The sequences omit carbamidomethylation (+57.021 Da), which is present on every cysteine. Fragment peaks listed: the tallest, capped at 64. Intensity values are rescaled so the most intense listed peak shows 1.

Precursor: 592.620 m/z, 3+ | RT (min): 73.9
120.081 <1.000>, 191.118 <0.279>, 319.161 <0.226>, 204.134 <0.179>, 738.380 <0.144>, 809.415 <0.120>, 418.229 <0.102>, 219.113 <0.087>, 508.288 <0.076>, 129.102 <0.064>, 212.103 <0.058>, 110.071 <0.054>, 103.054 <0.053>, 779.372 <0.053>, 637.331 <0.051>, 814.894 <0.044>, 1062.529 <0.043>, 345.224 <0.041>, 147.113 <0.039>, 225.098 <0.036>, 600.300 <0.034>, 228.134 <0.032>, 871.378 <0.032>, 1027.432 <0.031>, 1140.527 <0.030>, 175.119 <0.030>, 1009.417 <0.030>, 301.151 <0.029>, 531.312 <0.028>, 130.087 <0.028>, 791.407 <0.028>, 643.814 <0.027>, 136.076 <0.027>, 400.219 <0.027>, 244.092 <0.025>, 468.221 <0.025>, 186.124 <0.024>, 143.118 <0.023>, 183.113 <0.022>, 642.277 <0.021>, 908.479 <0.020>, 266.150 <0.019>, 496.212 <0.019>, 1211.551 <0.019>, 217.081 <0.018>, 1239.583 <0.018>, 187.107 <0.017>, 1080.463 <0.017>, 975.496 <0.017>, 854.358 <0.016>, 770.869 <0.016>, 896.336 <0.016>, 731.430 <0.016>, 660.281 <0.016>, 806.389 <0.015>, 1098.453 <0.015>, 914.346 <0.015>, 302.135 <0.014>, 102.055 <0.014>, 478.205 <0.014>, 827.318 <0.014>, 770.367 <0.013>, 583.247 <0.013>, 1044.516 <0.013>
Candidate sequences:
* FAGDVSHSEDSLIVN[Deamidated]GK: 0.99
Modified residues: deamidation on N15
Molecular formula: C76H118N20O29
Intensity explained: 70%
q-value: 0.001
Organism: Chlorella vulgaris
Residues whose order the peaks leave open: G3-V5, E9-D10, S11-L12
Peak assignments: 102.055 imm. E; 110.071 imm. H; 120.081 imm. F; 129.102 y(1)-H2O; 130.087 y(1)-NH3; 147.113 y(1); 186.124 y(2)-H2O; 187.107 y(2)-NH3; 191.118 a(2); 204.134 y(2); 217.081 int. SE; 219.113 b(2); 225.098 int. SH; 244.092 int. AGD; 301.151 y(3)-H2O; 302.135 y(3)-NH3; 319.161 y(3); 400.219 y(4)-H2O; 418.229 y(4); 531.312 y(5); 600.300 y(11)^2; 643.814 y(12)^2; 731.430 y(7); 770.367 y(15)-H2O^2; 770.869 y(15)-H2O^2 isotope; 779.372 y(15)^2; 814.894 y(16)^2; 975.496 y(9); 1044.516 y(10)-H2O; 1062.529 y(10)

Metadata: The sample derives from Chlorella vulgaris. The study compares protein extraction from the green alga Chlorella vulgaris by classical microwave treatment and by a self-developed spark discharge (plasma), and looks at protein modifications to judge which method is gentler. Proteins were recovered from the supernatant and the pellet, processed either directly after treatment or after 2 h incubation on ice. Sample conditions: material: whole cells; treatment: spark discharge; extract: pellet; time: directly processed. Digestion enzyme: trypsin. The fragmentation method was HCD, and the measurements were made on Q Exactive.